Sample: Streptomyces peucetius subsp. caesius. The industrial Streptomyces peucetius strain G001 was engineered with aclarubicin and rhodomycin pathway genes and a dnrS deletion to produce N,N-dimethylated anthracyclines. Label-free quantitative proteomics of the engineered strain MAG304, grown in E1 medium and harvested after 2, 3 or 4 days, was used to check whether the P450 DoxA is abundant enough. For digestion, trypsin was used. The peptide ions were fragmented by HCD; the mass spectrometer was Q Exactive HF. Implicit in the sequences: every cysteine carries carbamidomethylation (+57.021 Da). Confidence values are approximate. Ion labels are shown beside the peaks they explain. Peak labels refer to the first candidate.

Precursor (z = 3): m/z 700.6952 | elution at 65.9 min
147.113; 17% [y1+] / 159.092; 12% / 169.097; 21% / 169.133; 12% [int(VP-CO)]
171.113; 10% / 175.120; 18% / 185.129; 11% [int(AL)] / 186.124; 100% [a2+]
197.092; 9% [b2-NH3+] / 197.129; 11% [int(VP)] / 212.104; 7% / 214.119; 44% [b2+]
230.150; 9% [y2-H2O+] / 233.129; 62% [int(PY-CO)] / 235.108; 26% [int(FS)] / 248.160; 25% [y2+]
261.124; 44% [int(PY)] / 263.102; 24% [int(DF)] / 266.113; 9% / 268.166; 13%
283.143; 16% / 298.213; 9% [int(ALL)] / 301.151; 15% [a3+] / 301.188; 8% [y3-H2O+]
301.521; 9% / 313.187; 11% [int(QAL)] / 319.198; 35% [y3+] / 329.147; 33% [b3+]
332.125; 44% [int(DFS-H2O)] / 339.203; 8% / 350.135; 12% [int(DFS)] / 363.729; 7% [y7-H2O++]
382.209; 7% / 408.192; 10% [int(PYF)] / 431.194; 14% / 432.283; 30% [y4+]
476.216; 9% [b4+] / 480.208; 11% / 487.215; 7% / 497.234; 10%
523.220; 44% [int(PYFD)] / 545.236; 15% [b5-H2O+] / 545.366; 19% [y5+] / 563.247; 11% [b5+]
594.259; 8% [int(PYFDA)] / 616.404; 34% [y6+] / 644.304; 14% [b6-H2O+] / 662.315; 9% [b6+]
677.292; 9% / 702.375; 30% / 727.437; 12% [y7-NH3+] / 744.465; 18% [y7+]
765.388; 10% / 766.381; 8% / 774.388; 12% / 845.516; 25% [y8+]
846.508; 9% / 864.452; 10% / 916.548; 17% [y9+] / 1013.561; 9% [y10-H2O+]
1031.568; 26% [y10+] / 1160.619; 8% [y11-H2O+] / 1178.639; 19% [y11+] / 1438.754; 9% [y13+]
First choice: NVDFSVPYFDATQALLATK
Chance of being right: 99%
Modified residues: none
Chemical formula: C97H146N22O30
Calculated monoisotopic mass: 2099.0575 Da
Precursor mass error: +3.0 ppm
Bond coverage: 16 of 18
Order not fixed by the main ion series: N1-V2, P7-Y8